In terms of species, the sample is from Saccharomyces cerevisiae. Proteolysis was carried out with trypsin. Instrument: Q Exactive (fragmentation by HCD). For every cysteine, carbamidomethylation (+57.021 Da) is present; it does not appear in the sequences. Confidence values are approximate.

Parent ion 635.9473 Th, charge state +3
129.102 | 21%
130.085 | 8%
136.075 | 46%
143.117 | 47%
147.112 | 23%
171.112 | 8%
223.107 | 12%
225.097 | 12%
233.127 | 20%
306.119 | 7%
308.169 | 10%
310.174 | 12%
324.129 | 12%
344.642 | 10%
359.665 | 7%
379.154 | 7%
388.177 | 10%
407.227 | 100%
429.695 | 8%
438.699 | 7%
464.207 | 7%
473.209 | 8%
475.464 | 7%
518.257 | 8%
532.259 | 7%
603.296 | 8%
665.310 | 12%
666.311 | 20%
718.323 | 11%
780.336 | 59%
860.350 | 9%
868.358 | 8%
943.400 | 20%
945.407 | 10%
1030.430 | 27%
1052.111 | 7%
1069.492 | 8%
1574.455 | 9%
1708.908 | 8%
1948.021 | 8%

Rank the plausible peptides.
AVHSHADGTSYDEEPYK (0.99)

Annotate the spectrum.
y1-H2O (129.102) | y1-NH3 (130.085) | immonium Y (136.075) | a2 (143.117) | y1 (147.112) | b2 (171.112) | HS internal (225.097) | b3 (308.169) | y2 (310.174) | HAD internal (324.129) | b7++ (359.665) | b8++ (388.177) | y3 (407.227) | b9-H2O++ (429.695) | b9++ (438.699) | b10-H2O++ (473.209) | y4-H2O (518.257) | b5 (532.259) | b6 (603.296) | y5 (665.310) | b7 (718.323) | y6 (780.336) | y15++ (868.358) | y7 (943.400) | b10-H2O (945.407) | y8 (1030.430)

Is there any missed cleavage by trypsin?
No, none.

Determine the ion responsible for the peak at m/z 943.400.
At m/z 943.400: y7, corresponding to the last 7 residues (YDEEPYK), charge 1+.

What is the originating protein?
Dolichyl-diphosphooligosaccharide--protein glycosyltransferase subunit WBP1 (WBP1, P33767), residues 269 to 285.